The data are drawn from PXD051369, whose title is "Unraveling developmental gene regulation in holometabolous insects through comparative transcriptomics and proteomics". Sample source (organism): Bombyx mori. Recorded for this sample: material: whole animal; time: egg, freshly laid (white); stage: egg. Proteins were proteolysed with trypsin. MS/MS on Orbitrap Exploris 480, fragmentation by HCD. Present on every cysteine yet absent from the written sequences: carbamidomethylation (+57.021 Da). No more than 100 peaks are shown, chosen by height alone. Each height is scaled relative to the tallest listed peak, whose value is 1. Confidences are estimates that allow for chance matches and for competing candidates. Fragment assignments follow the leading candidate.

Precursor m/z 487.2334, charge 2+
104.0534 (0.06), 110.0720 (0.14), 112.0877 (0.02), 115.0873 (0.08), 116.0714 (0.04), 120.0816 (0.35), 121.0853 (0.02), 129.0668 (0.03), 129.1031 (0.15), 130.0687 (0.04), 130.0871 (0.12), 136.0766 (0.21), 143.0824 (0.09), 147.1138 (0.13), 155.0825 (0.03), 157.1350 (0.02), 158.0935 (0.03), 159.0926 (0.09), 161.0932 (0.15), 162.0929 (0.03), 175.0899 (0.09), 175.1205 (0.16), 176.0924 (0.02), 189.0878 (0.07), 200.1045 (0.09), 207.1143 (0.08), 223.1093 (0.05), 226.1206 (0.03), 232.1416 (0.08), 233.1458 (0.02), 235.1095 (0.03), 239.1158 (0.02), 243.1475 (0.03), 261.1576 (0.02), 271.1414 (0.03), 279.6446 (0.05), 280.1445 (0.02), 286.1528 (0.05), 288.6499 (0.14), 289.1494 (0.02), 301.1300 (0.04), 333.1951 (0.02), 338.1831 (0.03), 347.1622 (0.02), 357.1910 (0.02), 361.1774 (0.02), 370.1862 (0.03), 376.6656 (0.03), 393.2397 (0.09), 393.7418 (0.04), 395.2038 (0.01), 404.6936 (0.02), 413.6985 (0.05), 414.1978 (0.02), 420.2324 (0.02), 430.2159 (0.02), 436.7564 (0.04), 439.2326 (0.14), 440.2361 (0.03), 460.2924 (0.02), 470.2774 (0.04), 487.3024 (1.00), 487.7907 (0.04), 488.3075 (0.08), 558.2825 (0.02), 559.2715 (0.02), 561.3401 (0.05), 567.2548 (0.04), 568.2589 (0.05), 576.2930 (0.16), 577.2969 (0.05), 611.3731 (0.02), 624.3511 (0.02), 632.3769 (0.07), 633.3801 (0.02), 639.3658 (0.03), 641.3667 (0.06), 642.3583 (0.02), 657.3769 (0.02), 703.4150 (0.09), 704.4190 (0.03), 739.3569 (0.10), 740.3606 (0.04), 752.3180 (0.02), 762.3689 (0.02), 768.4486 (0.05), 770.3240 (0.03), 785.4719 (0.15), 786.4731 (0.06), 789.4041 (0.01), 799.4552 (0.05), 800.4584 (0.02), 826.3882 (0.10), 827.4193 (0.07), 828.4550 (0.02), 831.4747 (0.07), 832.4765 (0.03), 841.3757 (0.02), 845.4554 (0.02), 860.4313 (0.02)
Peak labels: H immonium at 110.0720 | R-NH3 immonium at 112.0877 | F immonium at 120.0816 | F immonium iso1 at 121.0853 | Y immonium at 136.0766 | y1-NH3 at 158.0935 | y1 at 175.1205 | a2 at 207.1143 | b2 at 235.1095 | y4-H2O++ at 279.6446 | y4-H2O++ iso1 at 280.1445 | y4++ at 288.6499 | y4++ iso1 at 289.1494 | y2 at 338.1831 | y5-H2O++ at 361.1774 | y5++ at 370.1862 | y6-H2O++ at 404.6936 | y6++ at 413.6985 | y6++ iso1 at 414.1978 | y3 at 439.2326 | y3 iso1 at 440.2361 | y4-H2O at 558.2825 | y4-NH3 at 559.2715 | y4 at 576.2930 | y4 iso1 at 577.2969 | y5 at 739.3569 | y5 iso1 at 740.3606 | y6 at 826.3882
Putative IDs:
* FSYHTYR (prob. 0.99)
Chemical formula: C46H60N12O12
Calculated monoisotopic mass: 972.4454 Da
Precursor error: +7.1 ppm
Bond coverage: 6 of 6
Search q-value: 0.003
Peptide ends: one end was not made by the enzyme
Order not shown by the fragments: none